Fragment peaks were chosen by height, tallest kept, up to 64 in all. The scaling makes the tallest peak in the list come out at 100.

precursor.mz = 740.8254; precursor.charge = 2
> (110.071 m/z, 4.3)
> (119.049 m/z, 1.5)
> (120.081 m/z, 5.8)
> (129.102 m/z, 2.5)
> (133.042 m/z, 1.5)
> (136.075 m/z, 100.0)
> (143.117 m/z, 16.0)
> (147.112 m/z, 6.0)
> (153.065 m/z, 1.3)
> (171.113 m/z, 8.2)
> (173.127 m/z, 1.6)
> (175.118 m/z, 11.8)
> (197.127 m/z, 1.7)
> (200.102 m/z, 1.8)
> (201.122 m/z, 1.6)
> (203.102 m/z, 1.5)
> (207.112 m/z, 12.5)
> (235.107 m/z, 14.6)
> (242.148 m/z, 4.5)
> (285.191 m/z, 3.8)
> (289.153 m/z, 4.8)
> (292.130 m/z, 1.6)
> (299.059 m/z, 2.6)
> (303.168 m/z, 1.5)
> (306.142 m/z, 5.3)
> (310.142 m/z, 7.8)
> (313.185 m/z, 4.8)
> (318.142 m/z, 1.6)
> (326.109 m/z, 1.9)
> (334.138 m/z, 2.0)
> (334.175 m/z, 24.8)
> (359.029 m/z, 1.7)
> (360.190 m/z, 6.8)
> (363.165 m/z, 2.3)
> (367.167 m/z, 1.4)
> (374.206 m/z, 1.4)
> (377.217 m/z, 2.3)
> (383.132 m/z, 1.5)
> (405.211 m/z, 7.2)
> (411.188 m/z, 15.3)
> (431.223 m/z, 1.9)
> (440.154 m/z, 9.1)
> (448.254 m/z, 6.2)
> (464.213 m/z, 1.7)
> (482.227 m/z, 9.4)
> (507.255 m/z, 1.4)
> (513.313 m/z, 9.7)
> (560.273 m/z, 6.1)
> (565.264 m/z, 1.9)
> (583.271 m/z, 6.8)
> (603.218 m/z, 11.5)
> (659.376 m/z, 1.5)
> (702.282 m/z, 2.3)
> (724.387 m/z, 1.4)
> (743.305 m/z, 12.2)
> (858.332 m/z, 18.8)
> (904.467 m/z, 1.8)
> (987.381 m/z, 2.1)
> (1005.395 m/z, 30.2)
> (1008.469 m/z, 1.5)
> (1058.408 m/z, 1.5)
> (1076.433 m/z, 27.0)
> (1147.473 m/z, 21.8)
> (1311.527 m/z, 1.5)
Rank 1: GLYAAFDC(+57.02)TATM(+31.99)K
P(correct): 0.90
Next best: none found
Mods: carbamidomethylation on C8 and dioxidation on M12
Precursor error: -0.8 ppm
Backbone bonds with an ion: 11 of 12
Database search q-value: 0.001
Measured neutral mass: 1479.636 Da
Residues whose order the peaks leave open: G1-L2
What each peak is: 120.081 [imm F] | 129.102 [y1-H2O] | 133.042 [imm C(cam)] | 136.075 [imm Y] | 143.117 [a2] | 147.112 [y1] | 171.113 [b2] | 207.112 [YA-CO internal] | 235.107 [YA internal] | 292.130 [y2-H2O] | 306.142 [YAA internal] | 310.142 [y2] | 334.138 [AFD internal] | 334.175 [b3] | 377.217 [a4] | 405.211 [b4] | 411.188 [y3] | 464.213 [y4-H2O] | 482.227 [y4] | 565.264 [y5-H2O] | 583.271 [y5] | 743.305 [y6] | 858.332 [y7] | 987.381 [y8-H2O] | 1005.395 [y8] | 1076.433 [y9] | 1147.473 [y10]

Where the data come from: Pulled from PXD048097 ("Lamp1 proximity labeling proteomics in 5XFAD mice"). organism=Mus musculus. Digestion was done with trypsin. Measured on Q Exactive (HCD).